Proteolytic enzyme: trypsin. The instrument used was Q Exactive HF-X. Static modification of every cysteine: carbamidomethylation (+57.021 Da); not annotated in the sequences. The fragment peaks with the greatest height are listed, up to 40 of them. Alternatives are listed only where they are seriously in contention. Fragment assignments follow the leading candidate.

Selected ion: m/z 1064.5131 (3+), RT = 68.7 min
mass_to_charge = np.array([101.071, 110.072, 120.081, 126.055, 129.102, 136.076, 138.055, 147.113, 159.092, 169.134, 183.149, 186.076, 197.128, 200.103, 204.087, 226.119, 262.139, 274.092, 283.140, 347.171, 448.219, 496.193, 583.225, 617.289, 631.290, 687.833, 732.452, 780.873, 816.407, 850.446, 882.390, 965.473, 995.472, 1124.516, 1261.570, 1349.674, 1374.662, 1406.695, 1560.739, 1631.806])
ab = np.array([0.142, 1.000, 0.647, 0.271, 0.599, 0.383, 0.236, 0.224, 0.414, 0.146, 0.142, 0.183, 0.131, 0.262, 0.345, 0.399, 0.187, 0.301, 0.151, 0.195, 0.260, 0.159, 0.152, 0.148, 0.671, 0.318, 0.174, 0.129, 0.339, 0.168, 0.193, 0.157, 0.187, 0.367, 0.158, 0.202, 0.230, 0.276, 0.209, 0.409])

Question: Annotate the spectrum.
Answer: 147.113 is y(1), 262.139 is y(2), 448.219 is y(3), 850.446 is y(7), 965.473 is y(8), 1349.674 is y(12), 1406.695 is y(13), 1631.806 is y(15), 816.407 is y(15)^2, 496.193 is b(4), 583.225 is b(5), 882.390 is b(7), 995.472 is b(8), 1124.516 is b(9), 1261.570 is b(10), 631.290 is b(10)^2, 1374.662 is b(11), 687.833 is b(11)^2, 1560.739 is b(12), 780.873 is b(12)^2, 129.102 is y(1)-H2O, 226.119 is internal PQ, 283.140 is internal PQG, 101.071 is immonium Q, 110.072 is immonium H, 120.081 is immonium F, 159.092 is immonium W

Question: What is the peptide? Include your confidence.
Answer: DGWHSWLIEHLWPQGPSTVDAAFLWDK - near certain

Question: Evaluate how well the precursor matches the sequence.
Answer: A theoretical m/z of 1064.5173 puts the error at -4.0 ppm.

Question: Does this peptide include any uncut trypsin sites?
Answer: Count: 0.

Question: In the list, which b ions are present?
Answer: b4, b5, b7, b8, b9, b10, b11 and b12.